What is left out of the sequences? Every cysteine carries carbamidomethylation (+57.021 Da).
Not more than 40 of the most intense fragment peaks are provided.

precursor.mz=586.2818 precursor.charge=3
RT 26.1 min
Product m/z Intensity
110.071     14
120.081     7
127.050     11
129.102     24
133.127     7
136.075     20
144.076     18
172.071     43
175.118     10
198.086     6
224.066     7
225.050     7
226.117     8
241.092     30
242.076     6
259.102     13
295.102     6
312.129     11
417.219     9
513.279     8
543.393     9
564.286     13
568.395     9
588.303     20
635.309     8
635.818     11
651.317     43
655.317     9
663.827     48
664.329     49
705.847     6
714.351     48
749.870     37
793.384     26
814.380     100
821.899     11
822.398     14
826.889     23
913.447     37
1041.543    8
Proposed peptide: NGSATGGGNKVYSFQNR, 0.99
Intensity explained: 77%
Backbone bonds with an ion: 12 of 16
Protein match: Origin recognition complex subunit 2 (ORC2, Q13416)
Location: 84-100
Order taken from the database: G6-N9, Q15-N16
Fragment assignments: 814.380 y6 | 664.329 y12(2+) 13C | 714.351 y13(2+) | 663.827 y12(2+) | 651.317 y5 | 172.071 b2 | 749.870 y14(2+) | 913.447 y7 | 241.092 b3-H2O | 793.384 y15(2+) | 136.075 imm. Y | 144.076 a2 | 822.398 y16(2+) 13C | 564.286 y4 | 259.102 b3 | 821.899 y16(2+) | 312.129 b4-H2O | 175.118 y1 | 655.317 y12-NH3(2+) | 417.219 y3 | 1041.543 y8 | 120.081 imm. F | 242.076 b3-NH3

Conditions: Sample from Homo sapiens. Proteolytic enzyme: trypsin. Method used for fragmentation: HCD.